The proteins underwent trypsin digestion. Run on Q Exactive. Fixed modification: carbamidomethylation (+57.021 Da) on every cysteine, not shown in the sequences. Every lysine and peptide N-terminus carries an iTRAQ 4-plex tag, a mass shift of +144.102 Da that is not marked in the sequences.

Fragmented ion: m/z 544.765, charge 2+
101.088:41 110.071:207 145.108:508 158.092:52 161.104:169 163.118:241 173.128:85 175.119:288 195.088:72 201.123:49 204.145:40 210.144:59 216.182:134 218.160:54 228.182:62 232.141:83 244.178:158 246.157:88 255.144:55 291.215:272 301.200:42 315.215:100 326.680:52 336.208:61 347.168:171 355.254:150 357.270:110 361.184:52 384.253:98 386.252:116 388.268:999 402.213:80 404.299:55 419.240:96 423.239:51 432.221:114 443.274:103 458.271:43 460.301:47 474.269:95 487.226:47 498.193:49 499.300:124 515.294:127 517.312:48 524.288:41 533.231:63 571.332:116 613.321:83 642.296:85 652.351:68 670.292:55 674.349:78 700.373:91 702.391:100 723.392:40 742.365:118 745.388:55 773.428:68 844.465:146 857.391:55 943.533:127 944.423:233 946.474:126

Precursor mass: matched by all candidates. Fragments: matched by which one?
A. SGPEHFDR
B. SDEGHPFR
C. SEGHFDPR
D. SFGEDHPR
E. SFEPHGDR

B
Matching b and y ions: 3 for A, 9 for B, 4 for C, 3 for D and 5 for E.

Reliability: high
Ions assigned: 175.119 -> y1 +R | 419.240 -> y3 +PF | 613.321 -> y5 +GH | 742.365 -> y6 +E | 857.391 -> y7 +D | 232.141 -> b1 +S | 347.168 -> b2 +D | 533.231 -> b4 +EG | 670.292 -> b5 +H | 158.092 -> y1-NH3 | 402.213 -> y3-NH3 | 204.145 -> a1 | 642.296 -> a5 | 110.071 -> imm(H) | 145.108 -> whole tag